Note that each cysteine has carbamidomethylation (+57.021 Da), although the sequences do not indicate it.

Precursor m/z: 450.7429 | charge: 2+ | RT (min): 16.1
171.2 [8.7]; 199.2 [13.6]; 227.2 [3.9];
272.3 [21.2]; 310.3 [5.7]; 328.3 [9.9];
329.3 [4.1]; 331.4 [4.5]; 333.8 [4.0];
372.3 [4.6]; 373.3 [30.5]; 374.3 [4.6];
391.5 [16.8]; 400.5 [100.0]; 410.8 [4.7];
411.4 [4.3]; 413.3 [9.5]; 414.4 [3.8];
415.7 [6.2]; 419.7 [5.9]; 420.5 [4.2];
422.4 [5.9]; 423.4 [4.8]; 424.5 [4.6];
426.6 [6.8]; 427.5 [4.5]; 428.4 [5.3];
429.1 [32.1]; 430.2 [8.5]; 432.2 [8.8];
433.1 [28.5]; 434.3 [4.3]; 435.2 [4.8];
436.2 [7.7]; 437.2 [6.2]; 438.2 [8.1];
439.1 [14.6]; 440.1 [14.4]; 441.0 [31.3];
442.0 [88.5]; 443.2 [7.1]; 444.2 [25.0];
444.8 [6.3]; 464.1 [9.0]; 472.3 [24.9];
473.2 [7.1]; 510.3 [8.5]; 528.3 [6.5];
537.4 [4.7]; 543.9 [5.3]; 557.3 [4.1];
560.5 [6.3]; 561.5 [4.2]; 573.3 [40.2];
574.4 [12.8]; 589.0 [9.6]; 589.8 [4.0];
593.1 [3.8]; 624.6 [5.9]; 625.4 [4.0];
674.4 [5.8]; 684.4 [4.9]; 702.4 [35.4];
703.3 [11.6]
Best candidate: TPETVTPR - 99%
Molecular formula: C38H65N11O14
Backbone bonds with an ion: 6 of 7
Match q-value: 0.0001
From protein: Multiple PDZ domain protein (CGI_10010649, K1R7T1)
Position in protein: 1404-1411
Order not shown by the fragments: P7-R8
Marked peaks:
  272.3 y2
  373.3 y3
  472.3 y4
  573.3 y5
  702.4 y6
  400.5 y7 2+
  199.2 b2
  328.3 b3
  429.1 b4
  528.3 b5
  684.4 y6-H2O
  310.3 b3-H2O
  510.3 b5-H2O
  171.2 a2
  442.0 parent-H2O 2+
  374.3 y3 iso1
  430.2 b4 iso1
  473.2 y4 iso1
  574.4 y5 iso1
  703.3 y6 iso1

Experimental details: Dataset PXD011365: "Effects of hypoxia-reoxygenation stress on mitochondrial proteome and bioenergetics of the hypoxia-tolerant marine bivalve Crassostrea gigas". Organism of origin: Magallana gigas. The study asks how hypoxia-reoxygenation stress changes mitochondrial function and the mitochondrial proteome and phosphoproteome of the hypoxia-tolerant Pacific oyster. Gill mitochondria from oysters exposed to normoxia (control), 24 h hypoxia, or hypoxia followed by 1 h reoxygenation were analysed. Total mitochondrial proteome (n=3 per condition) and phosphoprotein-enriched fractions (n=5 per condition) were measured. Sample conditions: material: gill mitochondria; extract: phosphoprotein-enriched mitochondrial proteins. Peptides were produced with trypsin as the protease. The data were collected using CID fragmentation. MS2 resolution: low (0.5 m/z tolerance).